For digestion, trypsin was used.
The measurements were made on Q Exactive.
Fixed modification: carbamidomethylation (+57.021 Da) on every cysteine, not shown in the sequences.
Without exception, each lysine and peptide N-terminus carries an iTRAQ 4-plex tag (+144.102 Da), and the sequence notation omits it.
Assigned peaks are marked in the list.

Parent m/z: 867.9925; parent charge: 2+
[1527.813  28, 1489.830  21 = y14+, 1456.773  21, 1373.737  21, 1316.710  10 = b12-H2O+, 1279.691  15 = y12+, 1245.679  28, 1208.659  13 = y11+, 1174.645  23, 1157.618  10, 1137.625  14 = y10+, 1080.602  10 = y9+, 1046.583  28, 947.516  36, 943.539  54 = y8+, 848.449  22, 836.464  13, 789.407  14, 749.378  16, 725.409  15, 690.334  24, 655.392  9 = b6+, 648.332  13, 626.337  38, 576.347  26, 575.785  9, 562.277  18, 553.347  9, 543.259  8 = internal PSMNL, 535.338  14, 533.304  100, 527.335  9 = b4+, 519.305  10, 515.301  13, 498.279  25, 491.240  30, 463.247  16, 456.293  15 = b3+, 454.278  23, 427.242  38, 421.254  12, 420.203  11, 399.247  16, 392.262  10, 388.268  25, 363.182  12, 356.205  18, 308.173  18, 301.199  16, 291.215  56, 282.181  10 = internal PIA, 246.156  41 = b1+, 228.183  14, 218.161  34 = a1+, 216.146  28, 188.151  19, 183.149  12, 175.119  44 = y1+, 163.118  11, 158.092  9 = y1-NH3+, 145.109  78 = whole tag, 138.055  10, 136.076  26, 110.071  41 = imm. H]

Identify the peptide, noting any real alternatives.
TPIAAGHPSMNLLLR
Est. probability: 0.99

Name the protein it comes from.
Isocitrate dehydrogenase [NAD] subunit alpha, mitochondrial (Idh3a, Q9D6R2), residues 101 to 115.

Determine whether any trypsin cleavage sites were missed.
It has none.

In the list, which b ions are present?
b1, b3, b4 and b6.